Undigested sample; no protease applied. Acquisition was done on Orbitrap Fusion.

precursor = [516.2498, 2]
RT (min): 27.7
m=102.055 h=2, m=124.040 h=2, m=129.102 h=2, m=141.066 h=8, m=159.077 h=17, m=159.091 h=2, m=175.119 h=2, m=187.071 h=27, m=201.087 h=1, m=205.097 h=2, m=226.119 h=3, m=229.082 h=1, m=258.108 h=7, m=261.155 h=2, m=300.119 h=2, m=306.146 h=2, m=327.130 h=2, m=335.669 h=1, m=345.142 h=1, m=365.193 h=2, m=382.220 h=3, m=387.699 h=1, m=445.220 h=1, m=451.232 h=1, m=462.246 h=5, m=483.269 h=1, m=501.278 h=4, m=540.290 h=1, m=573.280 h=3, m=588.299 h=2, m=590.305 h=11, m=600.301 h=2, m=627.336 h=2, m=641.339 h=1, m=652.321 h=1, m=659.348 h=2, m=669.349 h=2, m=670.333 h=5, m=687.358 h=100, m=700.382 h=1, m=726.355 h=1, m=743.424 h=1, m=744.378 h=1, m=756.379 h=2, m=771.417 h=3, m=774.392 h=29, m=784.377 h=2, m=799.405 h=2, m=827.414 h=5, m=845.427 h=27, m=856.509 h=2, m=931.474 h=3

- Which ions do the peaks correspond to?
  - y5, 687.358
- y6, 774.392
- y7, 845.427
- b2, 187.071
- a2, 159.077
- y4, 590.305
- b3, 258.108
- y3, 462.246
- y5-NH3, 670.333
- internal-PQR, 382.220
- y4-NH3, 573.280
- internal-PQ, 226.119
- y5-H2O, 669.349
- imm E, 102.055
- y6-H2O, 756.379
- y1, 205.097
- b4-H2O, 327.130
- imm W, 159.091
- y2, 306.146
- y5-NH3++, 335.669
- b7, 726.355
- b4, 345.142
- internal-PQRT, 483.269
- internal-EA, 201.087
- y3-NH3, 445.220
- y6++, 387.699

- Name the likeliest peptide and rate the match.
  GEASPQRTW (confident, 99%)

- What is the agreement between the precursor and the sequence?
  Calc. m/z 516.2489, error +1.8 ppm.

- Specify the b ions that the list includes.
  b2, b3, b4 and b7.